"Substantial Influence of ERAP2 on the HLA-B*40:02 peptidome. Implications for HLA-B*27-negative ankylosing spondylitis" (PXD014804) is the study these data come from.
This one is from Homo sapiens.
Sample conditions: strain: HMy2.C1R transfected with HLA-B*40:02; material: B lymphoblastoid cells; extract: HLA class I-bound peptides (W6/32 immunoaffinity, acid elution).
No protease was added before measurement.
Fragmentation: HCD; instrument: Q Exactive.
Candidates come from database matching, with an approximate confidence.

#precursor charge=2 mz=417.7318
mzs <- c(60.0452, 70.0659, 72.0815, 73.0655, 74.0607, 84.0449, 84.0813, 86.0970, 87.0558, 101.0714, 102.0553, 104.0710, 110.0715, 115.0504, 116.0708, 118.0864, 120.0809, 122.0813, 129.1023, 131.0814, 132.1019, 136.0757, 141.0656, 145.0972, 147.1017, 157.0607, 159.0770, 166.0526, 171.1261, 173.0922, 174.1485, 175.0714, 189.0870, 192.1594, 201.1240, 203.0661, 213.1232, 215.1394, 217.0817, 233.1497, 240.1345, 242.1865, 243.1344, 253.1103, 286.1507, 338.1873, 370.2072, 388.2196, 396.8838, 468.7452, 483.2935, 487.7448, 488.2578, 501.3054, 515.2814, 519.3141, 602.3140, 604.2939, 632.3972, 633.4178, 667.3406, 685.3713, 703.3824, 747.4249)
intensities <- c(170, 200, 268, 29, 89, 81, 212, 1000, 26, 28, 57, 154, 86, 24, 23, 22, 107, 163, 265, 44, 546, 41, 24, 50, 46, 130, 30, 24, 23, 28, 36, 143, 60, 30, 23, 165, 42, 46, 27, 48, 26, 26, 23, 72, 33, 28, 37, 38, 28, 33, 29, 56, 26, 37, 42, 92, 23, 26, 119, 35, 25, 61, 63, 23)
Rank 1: SDLKASTL
Chance of being right: 0.99
PTMs: none; Formula: C35H63N9O14; Monoisotopic mass: 833.4494 Da; Precursor error: -0.5 ppm; Cleavages seen: 6 of 7; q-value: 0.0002; Protein: Histone-lysine N-methyltransferase, H3 lysine-36 specific (NSD1, Q96L73); Location: 731-738; Species: Homo sapiens
Ion assignments: 86.0970 (immonium L/I), 132.1019 (y1), 84.0813 (immonium K-NH3), 60.0452 (a1), 203.0661 (b2), 175.0714 (a2), 632.3972 (y6), 519.3141 (y5), 74.0607 (immonium T), 189.0870 (int. ST), 233.1497 (y2), 215.1394 (y2-H2O), 131.0814 (int. AS-CO), 515.2814 (b5), 388.2196 (int. KAST), 501.3054 (y5-H2O), 159.0770 (int. AS), 242.1865 (int. LK), 141.0656 (int. AS-H2O), 602.3140 (b6), 747.4249 (y7)